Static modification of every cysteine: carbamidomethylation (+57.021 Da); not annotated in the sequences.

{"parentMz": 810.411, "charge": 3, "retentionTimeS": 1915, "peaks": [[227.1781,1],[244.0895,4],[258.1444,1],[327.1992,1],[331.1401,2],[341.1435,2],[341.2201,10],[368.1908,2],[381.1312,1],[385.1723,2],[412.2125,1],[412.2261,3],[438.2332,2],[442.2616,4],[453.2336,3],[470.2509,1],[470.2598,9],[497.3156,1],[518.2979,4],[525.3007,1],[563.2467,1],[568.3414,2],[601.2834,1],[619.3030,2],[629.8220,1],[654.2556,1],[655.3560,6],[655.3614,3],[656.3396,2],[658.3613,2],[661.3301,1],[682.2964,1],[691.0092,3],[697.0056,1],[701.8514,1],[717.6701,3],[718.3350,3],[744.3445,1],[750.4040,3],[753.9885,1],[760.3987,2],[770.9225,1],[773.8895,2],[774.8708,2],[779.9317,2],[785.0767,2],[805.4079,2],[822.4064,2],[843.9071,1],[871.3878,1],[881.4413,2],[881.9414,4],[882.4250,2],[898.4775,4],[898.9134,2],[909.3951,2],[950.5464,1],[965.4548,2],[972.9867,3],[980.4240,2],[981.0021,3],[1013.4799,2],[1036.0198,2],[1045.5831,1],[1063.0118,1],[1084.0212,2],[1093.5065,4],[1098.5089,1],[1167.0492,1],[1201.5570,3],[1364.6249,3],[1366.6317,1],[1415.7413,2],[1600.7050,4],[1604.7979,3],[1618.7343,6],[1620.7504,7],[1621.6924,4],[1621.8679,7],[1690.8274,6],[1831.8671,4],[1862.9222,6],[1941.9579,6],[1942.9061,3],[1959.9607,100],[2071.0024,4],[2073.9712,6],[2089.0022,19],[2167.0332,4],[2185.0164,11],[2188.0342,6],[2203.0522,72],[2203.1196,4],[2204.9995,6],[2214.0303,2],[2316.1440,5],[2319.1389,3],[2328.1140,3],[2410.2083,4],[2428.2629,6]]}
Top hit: IINEPTAAALAYGMDKN(deam)HKDQK
Conf.: strong
Other candidates: IINEPTAAALAYGMDKNHKDQ(deam)K (very weak)
Modifications: deamidation on N17
Formula: C105H169N29O35S
Bond coverage: 14 of 21
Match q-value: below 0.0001
Protein: Chaperone protein DnaK (dnaK, A0A3M7LBM4)
Residues: 166-187
Matched peaks for the leading candidate: y18 = 1959.9607, y20 = 2203.0522, y19 = 2089.0022, y20-H2O = 2185.0164, b3 = 341.2201, b4 = 470.2598, y15 = 1690.8274, y18-H2O = 1941.9579, y5 = 655.3560, y17 = 1862.9222, y21 = 2316.1440, y4 = 518.2979, y7 = 898.4775, y19-H2O = 2071.0024, y20-NH3 2+ = 1093.5065, y18-NH3 = 1942.9061, y12 2+ = 718.3350, y10 = 1201.5570, y11 = 1364.6249, b4-NH3 = 453.2336, y13 2+ = 774.8708, y16 2+ = 881.4413, y19-H2O 2+ = 1036.0198, y19 3+ = 697.0056, b2 = 227.1781, y10 2+ = 601.2834, y2-NH3 = 258.1444

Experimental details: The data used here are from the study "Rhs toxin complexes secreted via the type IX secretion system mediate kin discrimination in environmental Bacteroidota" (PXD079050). Origin (species): Chryseobacterium nematophagum. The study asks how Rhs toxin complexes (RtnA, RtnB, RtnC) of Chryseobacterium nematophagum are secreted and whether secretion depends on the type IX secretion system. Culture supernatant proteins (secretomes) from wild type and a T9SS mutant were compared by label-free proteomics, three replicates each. Conditions of this sample: material: culture supernatant (secreted proteins); genotype: wild type; time: overnight culture; extract: TCA precipitation. The digestion used trypsin. Run on timsTOF HT.